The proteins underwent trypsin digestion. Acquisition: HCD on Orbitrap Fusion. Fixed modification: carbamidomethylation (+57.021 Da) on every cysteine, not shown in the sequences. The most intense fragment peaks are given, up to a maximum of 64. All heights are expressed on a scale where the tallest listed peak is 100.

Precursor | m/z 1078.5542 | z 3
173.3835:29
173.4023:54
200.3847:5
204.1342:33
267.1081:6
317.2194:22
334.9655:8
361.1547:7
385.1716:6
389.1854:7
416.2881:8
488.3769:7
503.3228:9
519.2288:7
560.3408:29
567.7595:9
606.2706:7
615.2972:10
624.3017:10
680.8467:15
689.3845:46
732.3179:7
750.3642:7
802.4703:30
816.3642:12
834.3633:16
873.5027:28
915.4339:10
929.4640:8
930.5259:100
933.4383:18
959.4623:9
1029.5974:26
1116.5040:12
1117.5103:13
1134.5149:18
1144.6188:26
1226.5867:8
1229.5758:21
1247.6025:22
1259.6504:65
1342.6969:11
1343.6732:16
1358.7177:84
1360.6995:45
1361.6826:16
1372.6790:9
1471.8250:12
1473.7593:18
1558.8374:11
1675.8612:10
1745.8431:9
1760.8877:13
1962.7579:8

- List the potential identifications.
  CSISASEVVNSIILSDSIVDDVGAIEGSVIGK (secure, 99%)

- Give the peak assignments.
  y2 (204.1342) | y3 (317.2194) | b3 (361.1547) | y4 (416.2881) | y5 (503.3228) | b5 (519.2288) | y6 (560.3408) | y7 (689.3845) | y8 (802.4703) | b8-H2O (816.3642) | b8 (834.3633) | y9 (873.5027) | b9-H2O (915.4339) | y10 (930.5259) | b9 (933.4383) | y11 (1029.5974) | b11-H2O (1116.5040) | b11-H2O M+1 (1117.5103) | b11 (1134.5149) | y12 (1144.6188) | b12-H2O (1229.5758) | b12 (1247.6025) | y13 (1259.6504) | b13-NH3 (1343.6732) | y14 (1358.7177) | b13 (1360.6995) | y15 (1471.8250) | b14 (1473.7593) | y16 (1558.8374) | b17-NH3 (1745.8431) | y18 (1760.8877)

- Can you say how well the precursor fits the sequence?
  m/z calculated: 1078.5534. Resulting error: +0.7 ppm.